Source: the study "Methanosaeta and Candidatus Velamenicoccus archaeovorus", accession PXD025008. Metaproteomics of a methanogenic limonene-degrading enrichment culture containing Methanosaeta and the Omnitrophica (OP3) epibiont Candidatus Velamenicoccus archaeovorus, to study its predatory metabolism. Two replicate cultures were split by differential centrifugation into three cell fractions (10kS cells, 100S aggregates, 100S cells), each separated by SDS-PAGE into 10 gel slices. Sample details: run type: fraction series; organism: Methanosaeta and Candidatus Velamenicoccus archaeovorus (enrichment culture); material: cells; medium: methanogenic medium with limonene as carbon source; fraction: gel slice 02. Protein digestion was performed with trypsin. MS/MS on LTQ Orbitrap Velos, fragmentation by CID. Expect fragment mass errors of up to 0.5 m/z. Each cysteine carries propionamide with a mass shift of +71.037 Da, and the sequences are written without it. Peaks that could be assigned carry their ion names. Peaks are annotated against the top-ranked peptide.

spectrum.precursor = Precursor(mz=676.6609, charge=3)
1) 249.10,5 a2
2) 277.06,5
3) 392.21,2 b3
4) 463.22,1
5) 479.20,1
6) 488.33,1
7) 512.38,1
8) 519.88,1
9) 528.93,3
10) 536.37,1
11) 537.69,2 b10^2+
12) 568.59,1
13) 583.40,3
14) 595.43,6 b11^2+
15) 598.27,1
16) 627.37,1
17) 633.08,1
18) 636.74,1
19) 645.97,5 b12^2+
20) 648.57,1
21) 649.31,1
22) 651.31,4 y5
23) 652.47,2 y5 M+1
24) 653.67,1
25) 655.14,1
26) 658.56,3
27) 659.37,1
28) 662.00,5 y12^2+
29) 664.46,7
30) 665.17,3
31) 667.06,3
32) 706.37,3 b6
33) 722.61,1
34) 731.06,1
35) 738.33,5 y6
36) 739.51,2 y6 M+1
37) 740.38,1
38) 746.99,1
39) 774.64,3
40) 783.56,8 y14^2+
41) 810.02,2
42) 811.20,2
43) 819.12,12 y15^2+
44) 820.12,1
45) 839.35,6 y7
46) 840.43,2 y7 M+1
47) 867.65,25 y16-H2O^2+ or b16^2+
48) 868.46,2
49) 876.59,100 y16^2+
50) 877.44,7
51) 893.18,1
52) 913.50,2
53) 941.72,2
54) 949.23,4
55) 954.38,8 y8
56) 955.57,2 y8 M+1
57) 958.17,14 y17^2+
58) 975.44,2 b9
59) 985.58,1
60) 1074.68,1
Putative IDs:
1. IYDASRPATVDTSDQNFK (99%)
Formula: C87H134N24O32; Theoretical neutral mass: 2026.9596 Da; Precursor error: +0.6 ppm; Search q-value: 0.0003; Neutral mass: 2026.961 Da; Order not fixed by the main ion series: S5-R6, P7-T9, D14-K18